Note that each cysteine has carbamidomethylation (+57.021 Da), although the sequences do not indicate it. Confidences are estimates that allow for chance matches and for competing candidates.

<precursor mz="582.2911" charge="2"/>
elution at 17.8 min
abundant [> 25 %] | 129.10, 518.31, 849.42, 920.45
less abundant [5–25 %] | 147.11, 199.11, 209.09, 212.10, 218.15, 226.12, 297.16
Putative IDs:
* DKAGQVTDMAK (good, 90%)
Modifications: none
Chemical formula: C47H82N14O18S
Calculated mass: 1162.5652 Da
Precursor error: +2.1 ppm
Intensity explained: 73%
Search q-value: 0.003
Organism: Brucella abortus
Peaks accounted for: 129.10 is y1-H2O, 147.11 is y1, 218.15 is y2, 226.12 is b2-H2O, 297.16 is b3-H2O, 849.42 is y8, 920.45 is y9

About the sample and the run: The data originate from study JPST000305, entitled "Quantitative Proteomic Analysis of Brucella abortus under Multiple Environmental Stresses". The material is from Brucella abortus. Sample conditions: strain: 104-M; material: cells. Digested with trypsin. Mass spectrometer used: Q Exactive.